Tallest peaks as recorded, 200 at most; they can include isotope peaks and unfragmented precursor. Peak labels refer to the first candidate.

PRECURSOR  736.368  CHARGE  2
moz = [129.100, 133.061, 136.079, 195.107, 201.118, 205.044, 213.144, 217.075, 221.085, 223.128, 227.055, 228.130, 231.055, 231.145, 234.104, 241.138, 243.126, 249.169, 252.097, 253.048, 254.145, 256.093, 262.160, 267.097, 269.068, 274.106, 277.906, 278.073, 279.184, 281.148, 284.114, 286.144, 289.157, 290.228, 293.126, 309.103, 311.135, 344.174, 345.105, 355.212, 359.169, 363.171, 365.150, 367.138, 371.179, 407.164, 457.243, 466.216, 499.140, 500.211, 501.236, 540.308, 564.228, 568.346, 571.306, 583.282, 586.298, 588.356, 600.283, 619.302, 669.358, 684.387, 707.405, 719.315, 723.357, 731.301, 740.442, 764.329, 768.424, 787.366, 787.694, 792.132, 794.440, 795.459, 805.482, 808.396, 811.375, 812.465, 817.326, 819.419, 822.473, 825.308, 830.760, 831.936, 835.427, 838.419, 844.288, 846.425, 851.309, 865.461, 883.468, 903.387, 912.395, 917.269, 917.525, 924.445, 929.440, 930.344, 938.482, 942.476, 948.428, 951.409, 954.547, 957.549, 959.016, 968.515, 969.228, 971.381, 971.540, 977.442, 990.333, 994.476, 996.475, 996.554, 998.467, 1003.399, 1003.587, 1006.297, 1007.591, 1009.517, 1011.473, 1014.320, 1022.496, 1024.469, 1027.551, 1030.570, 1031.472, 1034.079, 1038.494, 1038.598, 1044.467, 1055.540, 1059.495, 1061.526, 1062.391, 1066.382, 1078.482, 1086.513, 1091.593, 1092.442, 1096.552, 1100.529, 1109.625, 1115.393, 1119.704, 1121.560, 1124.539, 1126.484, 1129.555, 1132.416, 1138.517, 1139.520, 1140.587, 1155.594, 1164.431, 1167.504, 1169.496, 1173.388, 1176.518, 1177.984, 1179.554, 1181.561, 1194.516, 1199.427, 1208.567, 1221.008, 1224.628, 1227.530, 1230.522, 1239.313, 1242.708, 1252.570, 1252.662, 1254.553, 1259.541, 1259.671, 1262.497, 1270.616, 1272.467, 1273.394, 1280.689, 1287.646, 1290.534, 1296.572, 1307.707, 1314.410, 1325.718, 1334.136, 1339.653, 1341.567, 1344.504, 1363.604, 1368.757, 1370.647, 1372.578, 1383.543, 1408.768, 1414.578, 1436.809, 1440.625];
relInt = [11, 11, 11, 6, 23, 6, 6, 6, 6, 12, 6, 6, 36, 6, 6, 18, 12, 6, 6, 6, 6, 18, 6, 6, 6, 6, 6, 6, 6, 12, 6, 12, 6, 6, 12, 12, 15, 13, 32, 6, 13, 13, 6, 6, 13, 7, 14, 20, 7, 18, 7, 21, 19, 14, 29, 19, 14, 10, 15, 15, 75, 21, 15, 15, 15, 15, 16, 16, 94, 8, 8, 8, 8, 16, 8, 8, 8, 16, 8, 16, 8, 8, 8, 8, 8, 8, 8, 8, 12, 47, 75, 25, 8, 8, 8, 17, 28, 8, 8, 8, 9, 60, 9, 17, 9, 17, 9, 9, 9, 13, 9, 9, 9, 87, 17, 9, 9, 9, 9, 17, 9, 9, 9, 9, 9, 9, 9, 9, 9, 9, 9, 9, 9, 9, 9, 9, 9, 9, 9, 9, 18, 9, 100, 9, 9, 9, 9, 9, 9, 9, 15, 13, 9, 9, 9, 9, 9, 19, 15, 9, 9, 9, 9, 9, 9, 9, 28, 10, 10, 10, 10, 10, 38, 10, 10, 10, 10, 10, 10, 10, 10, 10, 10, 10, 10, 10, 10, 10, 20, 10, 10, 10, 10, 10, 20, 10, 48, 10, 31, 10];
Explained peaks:
133.061: y1
1031.472: y9
1287.646: y11
540.308: b5
669.358: b6
768.424: b7
883.468: b8
996.554: b9
1109.625: b10
1224.628: b11
1339.653: b12
231.055: y2-NH3
345.105: y3-H2O
571.306: y10-H2O++
1270.616: y11-NH3
865.461: b8-H2O
1091.593: b10-H2O
740.442: a7
Proposed sequence: SPQKVEVDIIDDN
Chance of being right: 0.99
Molecular formula: C62H102N16O25
Calculated monoisotopic mass: 1470.7202 Da
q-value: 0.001
Organism: Homo sapiens
Precursor neutral mass: 1470.721 Da
Residues whose order the peaks leave open: S1-P2, Q3-K4

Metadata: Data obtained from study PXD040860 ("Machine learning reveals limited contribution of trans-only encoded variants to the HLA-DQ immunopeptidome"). Sample organism: Homo sapiens. Experimental condition: run type: fraction series; strain: IHW09023; material: HLA-homozygous B lymphoblastoid cells; medium: RPMI with 15% fetal bovine serum and sodium pyruvate; extract: HLA-DQ-bound peptides (SPVL3 antibody affinity eluate); fraction: RP-HPLC fraction 19. There was no protease digestion in this experiment. The measurements were made on TripleTOF 5600.